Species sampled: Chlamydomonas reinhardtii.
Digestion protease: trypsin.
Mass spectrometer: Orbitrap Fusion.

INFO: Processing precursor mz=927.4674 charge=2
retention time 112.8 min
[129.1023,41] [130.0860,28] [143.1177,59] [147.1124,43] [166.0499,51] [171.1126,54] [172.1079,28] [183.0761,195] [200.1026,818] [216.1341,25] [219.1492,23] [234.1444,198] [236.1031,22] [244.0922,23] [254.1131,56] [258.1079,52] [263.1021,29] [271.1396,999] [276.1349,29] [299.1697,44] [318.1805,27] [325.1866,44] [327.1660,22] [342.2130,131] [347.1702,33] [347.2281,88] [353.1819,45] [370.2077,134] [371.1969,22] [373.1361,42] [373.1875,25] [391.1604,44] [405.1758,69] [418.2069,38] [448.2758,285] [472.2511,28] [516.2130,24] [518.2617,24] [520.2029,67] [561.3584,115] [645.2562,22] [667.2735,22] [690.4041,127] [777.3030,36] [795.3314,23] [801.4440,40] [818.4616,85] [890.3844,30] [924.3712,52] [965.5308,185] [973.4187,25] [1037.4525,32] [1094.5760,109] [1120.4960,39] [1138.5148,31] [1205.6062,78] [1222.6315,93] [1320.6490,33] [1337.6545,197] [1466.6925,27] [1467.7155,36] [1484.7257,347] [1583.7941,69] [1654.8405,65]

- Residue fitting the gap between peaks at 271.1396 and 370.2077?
  Spacing 99.0681 -> valine (V), residue mass 99.0684.

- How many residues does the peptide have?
  Length: 16 residues.

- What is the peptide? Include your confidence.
  AQAVFDQEFQEITLSK [secure, 99%]

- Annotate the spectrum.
  y1-H2O at 129.10 | y1-NH3 at 130.09 | int. AV-CO at 143.12 | y1 at 147.11 | int. AV at 171.11 | a2 at 172.11 | b2-NH3 at 183.08 | b2 at 200.10 | y2-H2O at 216.13 | y2 at 234.14 | int. DQ at 244.09 | b3-NH3 at 254.11 | int. QE at 258.11 | int. FD at 263.10 | b3 at 271.14 | int. FQ at 276.13 | int. QAV at 299.17 | int. AVF at 318.18 | a4 at 342.21 | y3 at 347.23 | b4-NH3 at 353.18 | b4 at 370.21 | int. DQE at 373.14 | int. FDQ at 391.16 | int. QEF at 405.18 | y4 at 448.28 | int. FQEI at 518.26 | int. FDQE at 520.20 | y5 at 561.36 | y6 at 690.40 | y7 at 818.46 | y8 at 965.53 | y9 at 1094.58 | y10-NH3 at 1205.61 | y10 at 1222.63 | y11 at 1337.65 | y12 at 1484.73 | y13 at 1583.79 | y14 at 1654.84

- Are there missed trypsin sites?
  It has none.